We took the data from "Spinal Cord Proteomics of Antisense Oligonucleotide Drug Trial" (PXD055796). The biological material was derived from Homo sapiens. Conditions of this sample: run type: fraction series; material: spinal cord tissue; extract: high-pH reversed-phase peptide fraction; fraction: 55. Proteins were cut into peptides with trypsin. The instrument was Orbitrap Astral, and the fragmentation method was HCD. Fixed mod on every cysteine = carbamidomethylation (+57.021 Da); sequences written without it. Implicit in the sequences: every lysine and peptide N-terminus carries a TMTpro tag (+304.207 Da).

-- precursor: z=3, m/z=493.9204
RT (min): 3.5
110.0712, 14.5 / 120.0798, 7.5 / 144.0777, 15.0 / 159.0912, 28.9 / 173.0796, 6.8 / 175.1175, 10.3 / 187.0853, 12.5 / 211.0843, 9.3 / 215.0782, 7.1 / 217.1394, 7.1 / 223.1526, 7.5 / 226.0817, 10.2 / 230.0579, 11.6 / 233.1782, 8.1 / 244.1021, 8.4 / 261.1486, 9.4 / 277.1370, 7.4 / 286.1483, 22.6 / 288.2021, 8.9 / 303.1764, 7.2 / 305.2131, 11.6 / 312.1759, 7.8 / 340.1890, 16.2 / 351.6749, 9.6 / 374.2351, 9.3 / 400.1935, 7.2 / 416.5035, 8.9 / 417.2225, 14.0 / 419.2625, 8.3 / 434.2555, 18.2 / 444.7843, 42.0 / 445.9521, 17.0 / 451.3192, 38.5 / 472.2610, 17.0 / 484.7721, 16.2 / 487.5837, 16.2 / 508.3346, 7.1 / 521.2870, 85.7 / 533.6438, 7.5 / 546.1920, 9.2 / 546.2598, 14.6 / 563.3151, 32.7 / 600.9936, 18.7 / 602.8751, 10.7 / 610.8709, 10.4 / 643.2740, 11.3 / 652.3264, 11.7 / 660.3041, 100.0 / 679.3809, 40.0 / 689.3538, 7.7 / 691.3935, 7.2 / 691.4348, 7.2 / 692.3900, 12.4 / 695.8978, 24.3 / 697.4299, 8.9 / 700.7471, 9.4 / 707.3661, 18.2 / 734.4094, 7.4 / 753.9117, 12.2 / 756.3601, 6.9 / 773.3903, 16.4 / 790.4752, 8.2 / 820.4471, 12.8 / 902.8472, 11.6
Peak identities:
* 175.1175 = y1 +R
* 303.1764 = y2 +Q
* 417.2225 = y3 +N
* 546.2598 = y4 +E
* 660.3041 = y5 +N
* 773.3903 = y6 +L
* 434.2555 = b1 +E
* 521.2870 = b2 +S
* 707.3661 = b3 +W
* 820.4471 = b4 +L
* 286.1483 = y2-NH3
* 400.1935 = y3-NH3
* 643.2740 = y5-NH3
* 756.3601 = y6-NH3
* 689.3538 = b3-H2O
* 159.0912 = imm(W)
* 305.2131 = whole tag
Interpretation: ESWLNENQR
P(correct): 99%
Close rivals: none close
Formula: C57[13C]7H99N17[15N]2O21
Monoisotopic mass: 1478.7438 Da
Intensity explained: 39%
Bond coverage: 8 of 8
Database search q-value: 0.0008
Residues whose order the peaks leave open: none